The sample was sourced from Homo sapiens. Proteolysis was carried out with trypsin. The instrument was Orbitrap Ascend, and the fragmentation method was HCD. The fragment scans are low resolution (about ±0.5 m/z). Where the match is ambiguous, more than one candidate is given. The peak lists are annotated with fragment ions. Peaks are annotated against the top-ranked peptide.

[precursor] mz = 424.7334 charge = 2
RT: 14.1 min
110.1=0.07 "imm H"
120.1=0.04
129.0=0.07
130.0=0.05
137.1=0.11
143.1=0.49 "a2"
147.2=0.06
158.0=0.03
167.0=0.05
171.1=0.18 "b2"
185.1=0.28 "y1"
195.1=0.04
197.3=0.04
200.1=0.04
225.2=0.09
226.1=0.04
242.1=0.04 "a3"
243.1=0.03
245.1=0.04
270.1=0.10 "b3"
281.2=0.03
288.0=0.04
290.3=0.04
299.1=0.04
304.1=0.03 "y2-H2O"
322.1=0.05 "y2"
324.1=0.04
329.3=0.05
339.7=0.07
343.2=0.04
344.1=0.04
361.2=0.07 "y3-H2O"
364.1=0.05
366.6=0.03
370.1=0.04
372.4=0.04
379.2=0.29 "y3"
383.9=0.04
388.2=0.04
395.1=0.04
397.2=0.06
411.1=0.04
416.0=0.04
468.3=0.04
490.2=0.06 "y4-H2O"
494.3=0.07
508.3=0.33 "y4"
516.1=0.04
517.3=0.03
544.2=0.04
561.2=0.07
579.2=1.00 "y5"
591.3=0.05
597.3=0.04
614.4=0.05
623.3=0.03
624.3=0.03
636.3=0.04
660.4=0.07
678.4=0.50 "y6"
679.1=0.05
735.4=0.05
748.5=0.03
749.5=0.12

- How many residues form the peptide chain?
  Number of residues: 8.

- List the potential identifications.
  GLVAEGHR[+10.0083]
Confidence: very strong

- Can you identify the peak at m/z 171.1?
  You are looking at b2 at m/z 171.1, which corresponds to the first 2 residues (GL), charge 1+.